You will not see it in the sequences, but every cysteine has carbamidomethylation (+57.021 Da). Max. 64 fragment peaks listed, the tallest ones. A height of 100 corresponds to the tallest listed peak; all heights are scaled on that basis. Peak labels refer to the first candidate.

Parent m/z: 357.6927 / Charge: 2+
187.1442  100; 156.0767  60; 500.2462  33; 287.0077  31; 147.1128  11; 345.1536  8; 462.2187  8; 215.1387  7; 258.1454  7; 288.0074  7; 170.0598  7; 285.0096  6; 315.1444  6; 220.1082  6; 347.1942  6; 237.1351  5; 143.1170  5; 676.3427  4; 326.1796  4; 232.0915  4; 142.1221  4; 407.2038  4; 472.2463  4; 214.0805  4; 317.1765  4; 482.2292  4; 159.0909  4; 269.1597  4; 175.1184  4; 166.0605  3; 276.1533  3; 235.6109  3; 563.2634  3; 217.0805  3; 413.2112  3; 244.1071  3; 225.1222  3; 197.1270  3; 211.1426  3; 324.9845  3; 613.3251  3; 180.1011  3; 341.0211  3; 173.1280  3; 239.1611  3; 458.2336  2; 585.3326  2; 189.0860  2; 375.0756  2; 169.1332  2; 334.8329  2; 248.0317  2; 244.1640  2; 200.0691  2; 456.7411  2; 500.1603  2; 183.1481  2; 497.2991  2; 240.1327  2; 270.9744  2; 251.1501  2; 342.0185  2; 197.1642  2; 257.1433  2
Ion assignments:
156.0767,y1+
187.1442,a2+
197.1270,b2-H2O+
214.0805,int. SSG-H2O
215.1387,b2+
232.0915,int. SSG
240.1327,int. SGI-H2O
251.1501,y2-H2O+
258.1454,int. SGI
269.1597,y2+
326.1796,y3+
413.2112,y4+
482.2292,y5-H2O+
500.2462,y5+
613.3251,y6+
Best match: TISSGIH (almost certain, 99%)
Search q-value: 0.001; Peptide ends: one end was not made by the enzyme; Order not fixed by the main ion series: none

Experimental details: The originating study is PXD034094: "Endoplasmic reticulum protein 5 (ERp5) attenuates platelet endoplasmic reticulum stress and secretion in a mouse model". organism=Mus musculus. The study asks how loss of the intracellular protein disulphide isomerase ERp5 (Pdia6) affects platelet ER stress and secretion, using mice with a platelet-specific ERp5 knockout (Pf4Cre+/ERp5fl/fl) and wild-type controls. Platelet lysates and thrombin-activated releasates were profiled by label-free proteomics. Digestion protease: trypsin. The spectra come from Q Exactive HF, and fragmentation was by HCD.